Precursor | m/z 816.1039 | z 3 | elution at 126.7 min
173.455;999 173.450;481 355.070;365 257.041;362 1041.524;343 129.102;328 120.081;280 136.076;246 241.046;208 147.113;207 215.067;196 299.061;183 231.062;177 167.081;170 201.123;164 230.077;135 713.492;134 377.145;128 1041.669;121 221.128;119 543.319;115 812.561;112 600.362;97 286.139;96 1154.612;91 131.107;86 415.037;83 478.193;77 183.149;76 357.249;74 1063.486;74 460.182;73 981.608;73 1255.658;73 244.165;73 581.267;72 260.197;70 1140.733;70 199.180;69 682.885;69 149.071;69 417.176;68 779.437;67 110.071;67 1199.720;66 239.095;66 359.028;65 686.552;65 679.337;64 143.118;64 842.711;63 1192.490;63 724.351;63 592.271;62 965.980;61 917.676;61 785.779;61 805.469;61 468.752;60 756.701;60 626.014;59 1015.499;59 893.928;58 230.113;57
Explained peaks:
y1: 147.113
y2: 260.197
y4^2: 244.165
y6: 713.492
y6^2: 357.249
y7: 812.561
y9: 1041.669
y10: 1140.733
b5: 581.267
b9: 1063.486
y1-H2O: 129.102
immonium H: 110.071
immonium F: 120.081
immonium Y: 136.076
Candidate: SNHELFTYANEVTQVILNILK
Match confidence: 0.90
Modified residues: none | Formula: C111H176N28O34 | Error: -0.2 ppm | Matched intensity: 23% | Bond coverage: 9 of 20 | From protein: histidine kinase (SMUL_1137, A0AA86AMX4) | Position in protein: 288-308 | Species: Sulfurospirillum multivorans | Measured neutral mass: 2445.290 Da | Order taken from the database: S1-L5, F6-A9, N10-E11, T13-Q14, N18-I19

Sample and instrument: Species in the dataset: Sulfurospirillum multivorans and Sulfurospirillum cavolei NBRC 109482. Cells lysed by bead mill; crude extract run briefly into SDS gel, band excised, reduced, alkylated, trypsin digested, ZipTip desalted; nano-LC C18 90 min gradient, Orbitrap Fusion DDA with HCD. Sample conditions: material: cells; extract: crude extract, short SDS gel cleanup. The proteins underwent trypsin digestion. Mass spectrometer: Orbitrap Fusion. Fragmentation method: HCD.